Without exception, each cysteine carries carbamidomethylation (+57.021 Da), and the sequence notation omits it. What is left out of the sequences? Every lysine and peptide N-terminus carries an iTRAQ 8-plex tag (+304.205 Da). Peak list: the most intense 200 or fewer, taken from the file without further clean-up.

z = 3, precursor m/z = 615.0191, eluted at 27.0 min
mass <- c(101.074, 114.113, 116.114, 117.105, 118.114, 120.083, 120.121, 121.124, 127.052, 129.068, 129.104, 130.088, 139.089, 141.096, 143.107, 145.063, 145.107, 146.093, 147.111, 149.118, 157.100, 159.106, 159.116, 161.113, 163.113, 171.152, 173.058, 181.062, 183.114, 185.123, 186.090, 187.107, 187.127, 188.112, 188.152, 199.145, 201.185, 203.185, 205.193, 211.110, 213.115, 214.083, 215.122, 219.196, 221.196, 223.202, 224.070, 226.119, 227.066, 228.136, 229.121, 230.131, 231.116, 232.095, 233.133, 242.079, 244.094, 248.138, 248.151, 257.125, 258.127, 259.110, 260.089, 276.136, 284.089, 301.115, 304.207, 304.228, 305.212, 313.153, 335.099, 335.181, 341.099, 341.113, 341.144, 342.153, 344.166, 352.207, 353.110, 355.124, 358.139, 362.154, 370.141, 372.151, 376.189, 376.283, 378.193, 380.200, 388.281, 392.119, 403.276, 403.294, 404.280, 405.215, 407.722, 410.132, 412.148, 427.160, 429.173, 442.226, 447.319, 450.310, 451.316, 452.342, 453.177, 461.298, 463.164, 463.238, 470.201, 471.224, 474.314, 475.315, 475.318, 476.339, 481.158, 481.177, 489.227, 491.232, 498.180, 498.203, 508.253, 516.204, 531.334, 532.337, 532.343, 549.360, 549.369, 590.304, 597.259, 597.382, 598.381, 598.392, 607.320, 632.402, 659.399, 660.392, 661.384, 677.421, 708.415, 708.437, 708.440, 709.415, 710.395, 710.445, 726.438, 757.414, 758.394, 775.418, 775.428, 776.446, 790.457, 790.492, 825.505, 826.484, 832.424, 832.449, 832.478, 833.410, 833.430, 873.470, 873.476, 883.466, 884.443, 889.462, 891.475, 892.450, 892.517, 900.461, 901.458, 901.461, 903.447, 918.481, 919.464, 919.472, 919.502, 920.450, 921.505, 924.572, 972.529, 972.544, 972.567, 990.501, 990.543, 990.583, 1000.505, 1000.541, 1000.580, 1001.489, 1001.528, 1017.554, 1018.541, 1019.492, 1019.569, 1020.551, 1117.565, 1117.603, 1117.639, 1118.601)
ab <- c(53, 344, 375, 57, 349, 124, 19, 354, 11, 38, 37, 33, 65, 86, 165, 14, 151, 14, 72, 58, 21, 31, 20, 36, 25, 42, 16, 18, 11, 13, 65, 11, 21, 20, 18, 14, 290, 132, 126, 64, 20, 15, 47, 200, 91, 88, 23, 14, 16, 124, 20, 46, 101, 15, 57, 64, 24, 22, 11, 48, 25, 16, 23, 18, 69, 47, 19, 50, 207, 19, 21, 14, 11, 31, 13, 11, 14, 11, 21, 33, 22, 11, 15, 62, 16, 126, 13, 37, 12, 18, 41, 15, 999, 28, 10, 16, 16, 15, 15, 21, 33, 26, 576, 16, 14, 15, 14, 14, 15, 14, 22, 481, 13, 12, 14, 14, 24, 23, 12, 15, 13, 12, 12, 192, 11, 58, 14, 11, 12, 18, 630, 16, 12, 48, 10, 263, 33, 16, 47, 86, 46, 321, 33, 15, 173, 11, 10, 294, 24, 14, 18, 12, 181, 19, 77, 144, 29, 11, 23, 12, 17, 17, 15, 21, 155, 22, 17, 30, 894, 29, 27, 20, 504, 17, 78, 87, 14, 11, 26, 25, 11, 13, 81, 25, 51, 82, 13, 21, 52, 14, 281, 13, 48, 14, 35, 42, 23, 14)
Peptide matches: {"VAGQDGSVVQFK": "high"}
Monoisotopic mass: 1842.0461 Da; Error: -5.7 ppm; Cleavages seen: 11 of 11; Protein's organism: Felis catus
Ion assignments: reporter ion at 114.113; reporter ion at 116.114; reporter ion at 117.105; reporter ion at 118.114; reporter ion at 120.121; internal SV at 187.107; internal QD at 244.094; internal AGQ at 257.125; internal GQD at 301.115; cleaved tag at 305.212; internal AGQD at 372.151; a1 at 376.283; b1 at 404.280; a2 at 447.319; y1 at 451.316; b2 at 475.315; b3 at 532.337; y2 at 598.381; a4 at 632.402; b4 at 660.392; y3-NH3 at 709.415; y3 at 726.438; b5-H2O at 757.414; b5-NH3 at 758.394; b5 at 775.428; y4 at 825.505; b6 at 832.449; a7 at 891.475; b7-H2O at 901.458; b7 at 919.464; y5 at 924.572; a8 at 990.543; b8-H2O at 1000.541; b8-NH3 at 1001.528; b8 at 1018.541; b9 at 1117.603; b9 M+1 at 1118.601

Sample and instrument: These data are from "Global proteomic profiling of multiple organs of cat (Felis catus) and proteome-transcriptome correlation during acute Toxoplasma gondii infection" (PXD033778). The sample is from Felis catus. The sample: time: 7 days post-infection. Peptides were produced with trypsin as the protease. The instrument was TripleTOF 5600.